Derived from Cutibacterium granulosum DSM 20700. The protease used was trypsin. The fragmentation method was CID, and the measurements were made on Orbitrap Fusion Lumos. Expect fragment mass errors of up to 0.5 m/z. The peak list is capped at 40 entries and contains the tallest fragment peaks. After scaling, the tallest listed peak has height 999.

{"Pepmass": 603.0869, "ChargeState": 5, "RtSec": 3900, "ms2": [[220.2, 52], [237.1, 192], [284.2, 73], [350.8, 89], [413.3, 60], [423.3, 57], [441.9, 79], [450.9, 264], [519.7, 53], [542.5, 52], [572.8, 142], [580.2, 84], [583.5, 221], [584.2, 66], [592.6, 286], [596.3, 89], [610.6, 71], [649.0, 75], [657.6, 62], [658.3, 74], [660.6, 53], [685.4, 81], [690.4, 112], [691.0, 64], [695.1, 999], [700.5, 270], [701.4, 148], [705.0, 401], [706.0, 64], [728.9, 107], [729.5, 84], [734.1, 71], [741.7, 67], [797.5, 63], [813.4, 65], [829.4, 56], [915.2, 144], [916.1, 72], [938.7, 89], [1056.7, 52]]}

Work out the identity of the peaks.
ion	m/z
b2	237.1
y5²⁺	350.8
y3	413.3
b3	423.3
y7²⁺	450.9
b13³⁺	572.8
y10²⁺	592.6
y11²⁺	649.0
b5	685.4
y17-H2O³⁺ or y17-NH3³⁺	695.1
y5	700.5
y5 iso1	701.4
b17³⁺	705.0
y12²⁺	728.9
y13²⁺	797.5
b6	813.4
y6	829.4
b14²⁺	915.2
b17²⁺	1056.7

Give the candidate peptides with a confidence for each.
{"VHWFDKVEMFVHC[Carbamidomethyl]LPADAETWHEK": "99%"}

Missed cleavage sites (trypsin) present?
1 missed, following K6.